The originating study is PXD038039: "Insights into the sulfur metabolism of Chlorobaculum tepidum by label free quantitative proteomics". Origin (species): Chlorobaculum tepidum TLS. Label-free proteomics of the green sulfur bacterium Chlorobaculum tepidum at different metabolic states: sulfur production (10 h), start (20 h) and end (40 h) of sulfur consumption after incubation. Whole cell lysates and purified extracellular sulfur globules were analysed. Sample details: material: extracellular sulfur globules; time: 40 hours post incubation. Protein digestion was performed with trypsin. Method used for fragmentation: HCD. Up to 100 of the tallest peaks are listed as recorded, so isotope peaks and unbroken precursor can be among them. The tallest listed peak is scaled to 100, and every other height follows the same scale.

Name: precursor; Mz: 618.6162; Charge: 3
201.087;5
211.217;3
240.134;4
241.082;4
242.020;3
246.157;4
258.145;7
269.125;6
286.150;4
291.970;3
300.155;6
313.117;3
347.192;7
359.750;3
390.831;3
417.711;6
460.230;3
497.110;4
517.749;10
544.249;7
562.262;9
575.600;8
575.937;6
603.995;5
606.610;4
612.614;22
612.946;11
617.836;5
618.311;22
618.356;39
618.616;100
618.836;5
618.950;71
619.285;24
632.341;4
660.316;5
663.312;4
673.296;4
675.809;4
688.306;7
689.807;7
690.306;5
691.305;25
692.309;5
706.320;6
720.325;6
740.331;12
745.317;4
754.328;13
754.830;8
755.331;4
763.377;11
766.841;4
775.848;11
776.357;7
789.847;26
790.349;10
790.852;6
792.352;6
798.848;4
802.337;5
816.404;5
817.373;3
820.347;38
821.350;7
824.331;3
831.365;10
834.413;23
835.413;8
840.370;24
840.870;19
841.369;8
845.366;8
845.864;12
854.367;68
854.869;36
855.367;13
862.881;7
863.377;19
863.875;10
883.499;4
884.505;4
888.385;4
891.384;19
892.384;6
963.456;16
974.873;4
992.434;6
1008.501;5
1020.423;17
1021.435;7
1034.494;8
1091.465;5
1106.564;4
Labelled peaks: 347.192 y(3); 632.341 y(5); 763.377 y(6); 834.413 y(7); 417.711 y(7)(2+); 963.456 y(8); 1034.494 y(9); 517.749 y(9)(2+); 720.325 y(12)(2+); 575.600 y(14)(3+); 286.150 b(2); 562.262 b(4); 691.305 b(5); 820.347 b(6); 891.384 b(7); 1020.423 b(8); 1091.465 b(9); 689.807 b(11)(2+); 754.328 b(12)(2+); 789.847 b(13)(2+); 854.367 b(14)(2+); 258.145 y(2)-H2O; 816.404 y(7)-H2O; 775.848 y(13)-H2O(2+); 269.125 b(2)-NH3; 544.249 b(4)-H2O; 673.296 b(5)-H2O; 802.337 b(6)-H2O; 745.317 b(12)-H2O(2+); 845.366 b(14)-H2O(2+); 663.312 a(5); 792.352 a(6); 992.434 a(8); 612.614 precursor-H2O(3+); 618.616 precursor(3+); 201.087 int. EA; 575.937 y(14)(3+) 13C; 612.946 precursor-H2O(3+) 13C; 618.950 precursor(3+) 13C; 619.285 precursor(3+) 13C2; 690.306 b(11)(2+) 13C; 692.309 b(5) 13C; 754.830 b(12)(2+) 13C; 755.331 b(12)(2+) 13C2; 776.357 y(13)-H2O(2+) 13C; 790.349 b(13)(2+) 13C; 790.852 b(13)(2+) 13C2; 821.350 b(6) 13C; 835.413 y(7) 13C; 845.864 b(14)-H2O(2+) 13C; 854.869 b(14)(2+) 13C; 855.367 b(14)(2+) 13C2; 892.384 b(7) 13C; 1021.435 b(8) 13C
ID: EREFEEAEAMREAEK, probability 0.99
Modified residues: none; Matched intensity: 73%; Protein: Translation initiation factor IF-2 (infB, Q8KFT1); Location: 316-330; Order not fixed by the main ion series: none